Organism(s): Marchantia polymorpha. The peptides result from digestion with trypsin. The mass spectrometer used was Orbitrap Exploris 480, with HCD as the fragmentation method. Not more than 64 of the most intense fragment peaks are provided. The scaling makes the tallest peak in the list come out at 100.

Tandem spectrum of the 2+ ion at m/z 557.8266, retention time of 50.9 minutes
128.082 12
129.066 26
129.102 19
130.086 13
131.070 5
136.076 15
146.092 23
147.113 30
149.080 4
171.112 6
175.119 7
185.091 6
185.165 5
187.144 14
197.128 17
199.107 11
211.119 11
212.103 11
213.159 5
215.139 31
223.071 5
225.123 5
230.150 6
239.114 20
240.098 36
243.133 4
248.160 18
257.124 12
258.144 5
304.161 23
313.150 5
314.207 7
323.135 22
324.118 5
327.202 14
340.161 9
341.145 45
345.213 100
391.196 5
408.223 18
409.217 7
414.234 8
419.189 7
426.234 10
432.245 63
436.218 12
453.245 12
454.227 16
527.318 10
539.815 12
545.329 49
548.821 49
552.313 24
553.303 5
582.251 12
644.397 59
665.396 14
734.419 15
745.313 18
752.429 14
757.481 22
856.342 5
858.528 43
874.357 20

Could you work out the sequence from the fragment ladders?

Precursor neutral mass is 1113.639 Da (m/z 557.8266, charge state 2+).

y ladder as read from the C-terminus, with water plus a proton (19.018) as the base:
y1 147.113: +128.095 = K
y2 248.160: +101.047 = T
y3 345.213: +97.053 = P
y4 432.245: +87.032 = S
y5 545.329: +113.084 = L/I
y6 644.397: +99.068 = V
y7 757.481: +113.084 = L/I
y8 858.528: +101.047 = T
From the last y ion to the whole peptide (MH+): 256.12 = perhaps Q + Q

Result: <gap 256.12>TLVLSPTK, incomplete where a mass is shown. Leu and Ile weigh the same, so both are written L.

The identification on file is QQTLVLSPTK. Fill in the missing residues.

QQ accounts for the 256.12 gap (calc. 256.117).
Calculated mass 1113.639 Da; observed 1113.639 Da.

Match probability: 99%
Peak identities: 147.11 y1 +K | 248.16 y2 +T | 345.21 y3 +P | 432.25 y4 +S | 545.33 y5 +L | 644.40 y6 +V | 757.48 y7 +L | 858.53 y8 +T | 257.12 b2 +QQ | 129.10 y1-H2O | 130.09 y1-NH3 | 230.15 y2-H2O | 327.20 y3-H2O | 414.23 y4-H2O | 527.32 y5-H2O | 239.11 b2-H2O | 240.10 b2-NH3 | 340.16 b3-H2O | 341.15 b3-NH3 | 453.25 b4-H2O | 454.23 b4-NH3 | 552.31 b5-H2O | 665.40 b6-H2O | 752.43 b7-H2O | 548.82 p-H2O^2 | 171.11 int(PT-CO) | 185.09 int(SP) | 185.17 int(LV-CO) | 187.14 int(TL-CO) | 197.13 int(TL-H2O) | 199.11 int(PT) | 213.16 int(LV) | 215.14 int(TL) | 314.21 int(TLV)
Probably co-isolated: EIEYYDER, 2+, precursor 558.75. Ions: 175.12 y1 | 243.13 b2 | 304.16 y2 | 419.19 y3 | 582.25 y4 | 745.31 y5 | 874.36 y6